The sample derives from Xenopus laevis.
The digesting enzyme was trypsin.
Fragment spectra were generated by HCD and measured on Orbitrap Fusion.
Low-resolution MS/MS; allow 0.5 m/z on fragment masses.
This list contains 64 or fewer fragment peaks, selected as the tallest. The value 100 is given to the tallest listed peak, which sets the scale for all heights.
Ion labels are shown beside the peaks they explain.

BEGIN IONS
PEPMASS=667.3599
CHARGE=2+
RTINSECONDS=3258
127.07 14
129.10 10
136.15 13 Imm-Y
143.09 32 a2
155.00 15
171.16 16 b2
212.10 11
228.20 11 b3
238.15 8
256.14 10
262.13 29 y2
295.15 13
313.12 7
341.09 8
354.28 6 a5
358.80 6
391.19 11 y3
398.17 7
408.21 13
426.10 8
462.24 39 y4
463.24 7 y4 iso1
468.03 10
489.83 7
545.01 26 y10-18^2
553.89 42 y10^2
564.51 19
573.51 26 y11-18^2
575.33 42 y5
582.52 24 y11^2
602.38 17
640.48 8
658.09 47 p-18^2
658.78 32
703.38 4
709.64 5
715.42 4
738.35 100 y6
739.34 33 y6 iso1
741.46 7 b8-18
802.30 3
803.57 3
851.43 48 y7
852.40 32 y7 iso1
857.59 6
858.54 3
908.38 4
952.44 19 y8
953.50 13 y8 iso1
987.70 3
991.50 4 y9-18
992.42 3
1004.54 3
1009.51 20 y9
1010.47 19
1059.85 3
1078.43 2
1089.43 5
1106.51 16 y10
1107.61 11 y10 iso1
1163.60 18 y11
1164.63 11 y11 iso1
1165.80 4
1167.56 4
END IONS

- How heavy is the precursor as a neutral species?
  The neutral mass is 1332.705 Da, from (m/z − 1.00728) × 2.

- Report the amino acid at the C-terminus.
  Arginine [R].

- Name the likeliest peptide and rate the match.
  GLGPGTLYIAESR (0.99)

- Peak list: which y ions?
  y2, y3, y4, y5, y6, y7, y8, y9, y10 and y11.

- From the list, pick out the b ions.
  b2 and b3.

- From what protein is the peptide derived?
  Methylosome subunit pICln (clns1a, P54106), residues 29 to 41; it is shared, with other genes numbering 2.